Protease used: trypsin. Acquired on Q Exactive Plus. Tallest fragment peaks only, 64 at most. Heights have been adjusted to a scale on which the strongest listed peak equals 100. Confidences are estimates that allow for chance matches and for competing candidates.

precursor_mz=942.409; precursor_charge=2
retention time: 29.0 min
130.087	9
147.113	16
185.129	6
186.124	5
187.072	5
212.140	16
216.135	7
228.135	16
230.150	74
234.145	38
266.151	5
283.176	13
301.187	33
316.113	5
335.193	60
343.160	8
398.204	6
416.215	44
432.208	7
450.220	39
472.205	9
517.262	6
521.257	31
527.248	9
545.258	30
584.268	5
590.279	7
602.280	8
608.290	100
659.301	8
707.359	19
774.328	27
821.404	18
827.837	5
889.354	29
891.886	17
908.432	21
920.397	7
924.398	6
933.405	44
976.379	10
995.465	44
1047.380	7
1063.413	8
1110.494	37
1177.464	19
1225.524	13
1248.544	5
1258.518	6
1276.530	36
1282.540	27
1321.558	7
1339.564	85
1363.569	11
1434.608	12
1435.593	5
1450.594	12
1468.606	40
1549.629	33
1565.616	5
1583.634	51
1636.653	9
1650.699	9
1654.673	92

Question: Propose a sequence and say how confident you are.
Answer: TKADEGGDDSSNVSADTSK
Confidence: 99%

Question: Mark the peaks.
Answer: y6+ at 608.290, y17+ at 1654.673, y14+ at 1339.564, b2+ at 230.150, y3+ at 335.193, y16+ at 1583.634, y10+ at 995.465, prec-H2O++ at 933.405, b4+ at 416.215, y15+ at 1468.606, y4+ at 450.220, y2+ at 234.145, y11+ at 1110.494, b13+ at 1276.530, b3+ at 301.187, b16+ at 1549.629, y5+ at 521.257, b5+ at 545.258, b9+ at 889.354, y13+ at 1282.540, b8+ at 774.328, y9+ at 908.432, y7+ at 707.359, b12+ at 1177.464, y8+ at 821.404, y18++ at 891.886, y1+ at 147.113, b2-H2O+ at 212.140, b3-H2O+ at 283.176, y12+ at 1225.524, b15+ at 1434.608, y15-H2O+ at 1450.594, b14+ at 1363.569, b10+ at 976.379, y17-H2O+ at 1636.653, b5-H2O+ at 527.248, y1-NH3+ at 130.087, b11+ at 1063.413, b7+ at 659.301, b6+ at 602.280, y6-H2O+ at 590.279, y14-H2O+ at 1321.558, y2-H2O+ at 216.135, y4-H2O+ at 432.208, b13-H2O+ at 1258.518, b4-H2O+ at 398.204, a5+ at 517.262, a13+ at 1248.544, int(ADE) at 316.113, y17++ at 827.837, int(AD) at 187.072, b6-H2O+ at 584.268, y16-H2O+ at 1565.616